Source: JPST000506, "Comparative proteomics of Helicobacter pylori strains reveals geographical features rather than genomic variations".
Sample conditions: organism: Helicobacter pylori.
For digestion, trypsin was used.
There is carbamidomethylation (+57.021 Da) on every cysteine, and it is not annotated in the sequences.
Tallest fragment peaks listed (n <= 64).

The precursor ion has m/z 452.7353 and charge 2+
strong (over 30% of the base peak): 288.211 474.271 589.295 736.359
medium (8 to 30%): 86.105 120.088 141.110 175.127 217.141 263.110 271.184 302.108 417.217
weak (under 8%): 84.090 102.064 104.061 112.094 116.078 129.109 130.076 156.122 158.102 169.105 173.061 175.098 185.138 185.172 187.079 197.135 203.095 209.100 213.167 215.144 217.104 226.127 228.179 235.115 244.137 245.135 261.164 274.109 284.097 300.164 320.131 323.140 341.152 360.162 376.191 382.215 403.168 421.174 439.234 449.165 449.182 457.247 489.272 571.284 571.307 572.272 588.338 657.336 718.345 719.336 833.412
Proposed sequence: APFDGELR [secure, 99%]
Modified residues: none
Matched intensity: 47%
Cleavages seen: 4 of 7
From protein: Bifunctional DNA-directed RNA polymerase subunit beta-beta' (rpoBC, O25806)
Precursor neutral mass: 903.456 Da
Residues whose order the peaks leave open: G5-R8
Interpreted peaks: 417.217: y7(2+), 449.165: int. FDGE, 457.247: y4-17, 474.271: y4, 571.284: y5-18, 572.272: y5-17, 589.295: y5, 718.345: y6-18, 719.336: y6-17, 736.359: y6, 833.412: y7